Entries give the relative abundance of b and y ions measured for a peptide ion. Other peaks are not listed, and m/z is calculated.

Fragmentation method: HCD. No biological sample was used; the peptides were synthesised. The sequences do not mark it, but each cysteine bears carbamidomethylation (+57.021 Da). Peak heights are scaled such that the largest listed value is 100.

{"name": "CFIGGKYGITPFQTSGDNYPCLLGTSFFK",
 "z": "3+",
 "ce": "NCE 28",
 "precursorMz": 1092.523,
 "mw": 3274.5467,
 "peaks": {"147.1128": [20, "y(1)+"], "294.1812": [23, "y(2)+"], "308.1064": [79, "b(2)+"], "421.1904": [27, "b(3)+"], "441.2496": [14, "y(3)+"], "528.2817": [22, "y(4)+"], "535.2333": [8, "b(5)+"], "585.3048": [21, "y(10)++"], "597.8024": [7, "b(11)++"], "629.3293": [13, "y(5)+"], "686.3508": [69, "y(6)+"], "799.4349": [28, "y(7)+"], "883.4131": [11, "b(8)+"], "912.5189": [13, "y(8)+"], "996.4971": [20, "b(9)+"], "1072.5496": [20, "y(9)+"], "1097.5448": [24, "b(10)+"], "1169.6023": [100, "y(10)+"], "1332.6656": [16, "y(11)+"], "1341.6660": [9, "b(12)+"], "1446.7086": [10, "y(12)+"]}}

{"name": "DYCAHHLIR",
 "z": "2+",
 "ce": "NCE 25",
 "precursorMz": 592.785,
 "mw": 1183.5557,
 "peaks": {"175.1190": [32, "y(1)+"], "279.0975": [10, "b(2)+"], "288.2030": [17, "y(2)+"], "338.2061": [13, "y(5)++"], "373.7246": [7, "y(6)++"], "401.2871": [21, "y(3)+"], "439.1282": [19, "b(3)+"], "449.1872": [2, "b(7)++"], "453.7400": [70, "y(7)++"], "505.7293": [2, "b(8)++"], "510.1653": [6, "b(4)+"], "535.2716": [100, "y(8)++"], "538.3460": [58, "y(4)+"], "647.2242": [23, "b(5)+"], "675.4049": [53, "y(5)+"], "746.4420": [39, "y(6)+"], "784.2831": [14, "b(6)+"], "897.3672": [16, "b(7)+"], "906.4727": [29, "y(7)+"], "1010.4512": [23, "b(8)+"]}}

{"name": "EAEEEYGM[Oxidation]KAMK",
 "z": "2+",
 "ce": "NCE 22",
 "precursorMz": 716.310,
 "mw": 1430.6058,
 "peaks": {"147.1128": [49, "y(1)+"], "278.1533": [51, "y(2)+"], "330.1296": [38, "b(3)+"], "349.1904": [45, "y(3)+"], "459.1722": [20, "b(4)+"], "551.7490": [45, "y(9)++"], "588.2148": [21, "b(5)+"], "616.2703": [100, "y(10)++"], "651.7889": [49, "y(11)++"], "681.3422": [72, "y(6)+"], "844.4056": [62, "y(7)+"], "973.4482": [56, "y(8)+"], "1102.4907": [23, "y(9)+"], "1154.4670": [21, "b(10)+"], "1285.5076": [47, "b(11)+"]}}

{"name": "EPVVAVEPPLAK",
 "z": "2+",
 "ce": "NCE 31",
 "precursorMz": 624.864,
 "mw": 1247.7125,
 "peaks": {"147.1128": [2, "y(1)+"], "218.1499": [4, "y(2)+"], "227.1026": [5, "b(2)+"], "326.1711": [7, "b(3)+"], "331.2340": [1, "y(3)+"], "377.2289": [1, "y(7)++"], "412.7475": [1, "y(8)++"], "425.2395": [4, "b(4)+"], "428.2867": [8, "y(4)+"], "462.2816": [1, "y(9)++"], "496.2766": [4, "b(5)+"], "525.3395": [100, "y(5)+"], "560.3422": [2, "y(11)++"], "595.3450": [2, "b(6)+"], "654.3821": [22, "y(6)+"], "724.3876": [2, "b(7)+"], "753.4505": [36, "y(7)+"], "824.4876": [68, "y(8)+"], "923.5560": [23, "y(9)+"], "1022.6245": [7, "y(10)+"]}}

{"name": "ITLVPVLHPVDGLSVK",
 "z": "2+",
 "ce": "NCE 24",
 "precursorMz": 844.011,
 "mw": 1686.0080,
 "peaks": {"147.1128": [3, "y(1)+"], "215.1390": [6, "b(2)+"], "246.1812": [1, "y(2)+"], "328.2231": [28, "b(3)+"], "333.2133": [2, "y(3)+"], "427.2915": [27, "b(4)+"], "476.2665": [1, "y(9)++"], "503.3188": [6, "y(5)+"], "524.3442": [2, "b(5)+"], "532.8086": [1, "y(10)++"], "618.3457": [1, "y(6)+"], "623.4127": [3, "b(6)+"], "630.8691": [80, "y(12)++"], "680.4034": [13, "y(13)++"], "717.4141": [1, "y(7)+"], "736.4968": [5, "b(7)+"], "736.9454": [9, "y(14)++"], "787.4692": [4, "y(15)++"], "814.4669": [17, "y(8)+"], "873.5557": [8, "b(8)+"], "951.5258": [16, "y(9)+"], "1064.6099": [6, "y(10)+"], "1069.6769": [1, "b(10)+"], "1163.6783": [2, "y(11)+"], "1184.7037": [3, "b(11)+"], "1260.7311": [100, "y(12)+"], "1354.8093": [1, "b(13)+"], "1359.7994": [3, "y(13)+"], "1441.8413": [1, "b(14)+"], "1472.8835": [2, "y(14)+"], "1540.9098": [1, "b(15)+"]}}

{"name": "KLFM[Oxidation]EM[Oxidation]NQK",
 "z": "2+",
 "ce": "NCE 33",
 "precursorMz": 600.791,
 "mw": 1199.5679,
 "peaks": {"147.1128": [54, "y(1)+"], "242.1863": [67, "b(2)+"], "275.1714": [25, "y(2)+"], "406.6877": [13, "b(6)++"], "463.7092": [9, "b(7)++"], "480.2017": [17, "y(7)++"], "536.2497": [28, "y(4)+"], "665.2923": [66, "y(5)+"], "812.3277": [62, "y(6)+"], "926.4110": [42, "b(7)+"], "959.3961": [100, "y(7)+"], "1054.4696": [14, "b(8)+"], "1072.4802": [47, "y(8)+"]}}

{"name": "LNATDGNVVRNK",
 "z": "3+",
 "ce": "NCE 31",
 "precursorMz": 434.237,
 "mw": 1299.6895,
 "peaks": {"147.1128": [35, "y(1)+"], "228.1343": [57, "b(2)+"], "261.1557": [14, "y(2)+"], "393.7327": [59, "y(7)++"], "417.2568": [26, "y(3)+"], "451.2462": [62, "y(8)++"], "501.7700": [67, "y(9)++"], "516.3253": [50, "y(4)+"], "537.2885": [100, "y(10)++"], "594.3100": [59, "y(11)++"], "615.3937": [27, "y(5)+"], "729.4366": [9, "y(6)+"], "785.3788": [9, "b(8)+"], "786.4581": [30, "y(7)+"], "884.4472": [10, "b(9)+"], "901.4850": [51, "y(8)+"], "1002.5327": [28, "y(9)+"]}}

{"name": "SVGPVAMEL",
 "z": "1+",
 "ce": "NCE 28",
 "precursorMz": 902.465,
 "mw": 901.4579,
 "peaks": {"261.1445": [25, "y(2)+"], "440.2504": [78, "b(5)+"], "463.2221": [25, "y(4)+"], "511.2875": [59, "b(6)+"], "642.3279": [56, "b(7)+"], "659.3433": [61, "y(6)+"], "716.3647": [100, "y(7)+"], "771.3705": [71, "b(8)+"]}}

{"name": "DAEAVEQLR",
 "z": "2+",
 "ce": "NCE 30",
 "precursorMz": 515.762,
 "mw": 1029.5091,
 "peaks": {"175.1190": [40, "y(1)+"], "187.0713": [87, "b(2)+"], "288.2030": [17, "y(2)+"], "316.1139": [62, "b(3)+"], "322.6899": [8, "y(5)++"], "387.1510": [32, "b(4)+"], "416.2616": [24, "y(3)+"], "422.7298": [8, "y(7)++"], "545.3042": [81, "y(4)+"], "644.3726": [73, "y(5)+"], "715.4097": [100, "y(6)+"], "844.4523": [38, "y(7)+"]}}

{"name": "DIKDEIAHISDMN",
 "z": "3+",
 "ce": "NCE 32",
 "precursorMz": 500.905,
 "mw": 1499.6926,
 "peaks": {"133.0608": [69, "y(1)+"], "229.1183": [6, "b(2)+"], "264.1013": [1, "y(2)+"], "357.2133": [2, "b(3)+"], "461.7351": [31, "b(8)++"], "472.2402": [5, "b(4)+"], "518.2771": [10, "b(9)++"], "561.7931": [22, "b(10)++"], "601.2828": [6, "b(5)+"], "619.3066": [100, "b(11)++"], "714.3668": [3, "b(6)+"], "785.4039": [11, "b(7)+"], "922.4629": [7, "b(8)+"], "1237.6060": [2, "b(11)+"]}}